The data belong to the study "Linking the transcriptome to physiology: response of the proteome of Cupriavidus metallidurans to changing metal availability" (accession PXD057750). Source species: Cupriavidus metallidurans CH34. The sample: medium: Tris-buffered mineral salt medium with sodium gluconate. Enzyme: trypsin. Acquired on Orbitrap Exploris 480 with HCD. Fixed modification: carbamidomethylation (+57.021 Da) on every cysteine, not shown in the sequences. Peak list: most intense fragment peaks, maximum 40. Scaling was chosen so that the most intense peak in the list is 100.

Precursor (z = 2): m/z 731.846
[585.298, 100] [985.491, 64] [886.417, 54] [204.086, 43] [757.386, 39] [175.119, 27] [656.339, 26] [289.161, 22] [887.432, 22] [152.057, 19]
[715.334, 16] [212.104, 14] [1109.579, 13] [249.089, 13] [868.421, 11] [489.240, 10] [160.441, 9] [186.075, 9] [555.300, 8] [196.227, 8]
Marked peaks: 175.119 y1, 212.104 b3-H2O, 249.089 int TM(+15.99), 585.298 y5, 656.339 y6, 757.386 y7, 868.421 y8-H2O, 886.417 y8, 985.491 y9
Shortlist:
- AASTM(+15.99)VETAPPSER | 90%
Modified residues: oxidation on M5
Monoisotopic mass: 1461.6770 Da
Matched intensity: 66%
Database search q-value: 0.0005
From protein: Uncharacterized protein (Rmet_1021, Q1LPL9)
Location: 44-57
Organism: Cupriavidus metallidurans
Neutral mass: 1461.677 Da
Order not shown by the fragments: A1-M5, P10-E13